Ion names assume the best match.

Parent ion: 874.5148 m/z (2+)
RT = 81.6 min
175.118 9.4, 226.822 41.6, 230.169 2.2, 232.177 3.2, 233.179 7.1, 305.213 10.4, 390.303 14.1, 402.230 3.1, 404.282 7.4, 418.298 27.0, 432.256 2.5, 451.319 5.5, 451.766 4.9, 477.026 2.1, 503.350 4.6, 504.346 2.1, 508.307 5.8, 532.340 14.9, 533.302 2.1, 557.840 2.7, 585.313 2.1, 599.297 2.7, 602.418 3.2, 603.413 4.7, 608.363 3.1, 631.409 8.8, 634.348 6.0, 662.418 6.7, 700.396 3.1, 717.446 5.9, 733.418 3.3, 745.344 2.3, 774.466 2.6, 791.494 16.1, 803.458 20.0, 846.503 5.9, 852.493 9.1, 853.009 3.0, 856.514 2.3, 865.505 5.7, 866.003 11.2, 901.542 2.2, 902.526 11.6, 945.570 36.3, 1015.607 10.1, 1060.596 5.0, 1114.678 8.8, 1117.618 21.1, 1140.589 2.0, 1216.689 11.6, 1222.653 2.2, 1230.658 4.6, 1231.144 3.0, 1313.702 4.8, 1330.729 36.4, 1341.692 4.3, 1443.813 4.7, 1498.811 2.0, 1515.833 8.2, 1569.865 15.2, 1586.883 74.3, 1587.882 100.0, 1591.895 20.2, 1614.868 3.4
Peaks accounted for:
y1 175.118
y4 432.256
y5 533.302
y6 634.348
y7 733.418
y8 846.503
y9 945.570
y10 1060.596
y11 1117.618
y12 1216.689
y13 1330.729
b1 418.298
b2 532.340
b3 631.409
b5 803.458
b6 902.526
b7 1015.607
b8 1114.678
y13-NH3 1313.702
a1 390.303
a2 504.346
a3 603.413
precursor-H2O++ 865.505
precursor-NH3++ 866.003
whole tag 305.213
Match: [+304.2071]-INVGDVLVTTASVR
Confidence: secure
Next best: none found
Mods: a TMTpro tag on the N-terminus; Elemental formula: C70[13C]7H135N19[15N]2O24; Calculated mass: 1747.0164 Da; Mass error: -0.8 ppm; Intensity explained: 42%; Cleavages seen: 11 of 13; Specificity: one end was not made by the enzyme; Order not shown by the fragments: A11-V13

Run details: Enzymatic digestion was performed using trypsin. The mass spectrometer was Orbitrap Fusion Lumos.